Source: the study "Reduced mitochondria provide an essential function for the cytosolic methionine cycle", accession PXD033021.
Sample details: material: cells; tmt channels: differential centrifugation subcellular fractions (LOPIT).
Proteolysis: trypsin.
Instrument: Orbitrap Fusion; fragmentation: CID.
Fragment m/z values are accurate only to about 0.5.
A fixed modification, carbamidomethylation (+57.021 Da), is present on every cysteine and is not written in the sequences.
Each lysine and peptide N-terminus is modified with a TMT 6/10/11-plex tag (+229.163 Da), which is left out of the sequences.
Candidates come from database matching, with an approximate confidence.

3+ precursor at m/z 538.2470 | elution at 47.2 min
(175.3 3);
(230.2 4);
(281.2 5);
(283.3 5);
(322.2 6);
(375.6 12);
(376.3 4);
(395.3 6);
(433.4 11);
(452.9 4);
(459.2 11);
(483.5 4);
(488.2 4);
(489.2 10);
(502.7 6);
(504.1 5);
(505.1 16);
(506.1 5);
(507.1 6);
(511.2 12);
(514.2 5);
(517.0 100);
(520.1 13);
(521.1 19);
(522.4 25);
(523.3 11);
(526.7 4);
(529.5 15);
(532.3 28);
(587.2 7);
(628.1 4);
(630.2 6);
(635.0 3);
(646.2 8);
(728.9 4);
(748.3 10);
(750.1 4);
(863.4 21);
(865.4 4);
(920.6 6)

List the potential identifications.
YEPEDYQHM(+15.99)R (confidence 99%)

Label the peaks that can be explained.
  322.2 y2+
  459.2 y3+
  230.2 y3++
  587.2 y4+
  375.6 y5++
  865.4 y6+
  433.4 y6++
  522.4 b2+
  748.3 b4+
  863.4 b5+
  646.2 b8++
  489.2 y7-NH3++ or y7-H2O++
  532.3 p-H2O+++
  523.3 b2+ 13C